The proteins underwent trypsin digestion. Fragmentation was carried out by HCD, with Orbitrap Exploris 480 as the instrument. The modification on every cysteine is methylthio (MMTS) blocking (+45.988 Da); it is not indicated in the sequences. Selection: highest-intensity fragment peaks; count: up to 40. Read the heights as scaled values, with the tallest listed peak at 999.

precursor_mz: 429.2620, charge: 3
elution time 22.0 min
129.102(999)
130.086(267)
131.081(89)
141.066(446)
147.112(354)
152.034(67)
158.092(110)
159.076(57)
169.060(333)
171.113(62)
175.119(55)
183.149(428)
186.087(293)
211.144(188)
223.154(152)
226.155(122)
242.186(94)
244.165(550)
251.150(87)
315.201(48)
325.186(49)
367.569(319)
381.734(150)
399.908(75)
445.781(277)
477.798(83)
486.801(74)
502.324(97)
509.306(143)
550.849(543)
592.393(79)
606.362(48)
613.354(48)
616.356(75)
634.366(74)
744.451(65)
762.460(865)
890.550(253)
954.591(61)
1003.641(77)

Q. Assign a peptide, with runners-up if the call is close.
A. {"ANPLKPRPPPAK": "98%"}

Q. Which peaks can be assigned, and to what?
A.
y1-H2O 129.102
y7 762.460
y10++ 550.849
internal PL-CO 183.149
y1 147.112
b2-NH3 169.060
y10+++ 367.569
b2 186.087
y8++ 445.781
y1-NH3 130.086
y8 890.550
internal PL 211.144
y7++ 381.734
y5 509.306
internal KP 226.155
a2 158.092
y9++ 502.324
internal LK 242.186
internal PLKPR 592.393
y9 1003.641
internal PRPPPA 616.356
internal NPL 325.186
y3 315.201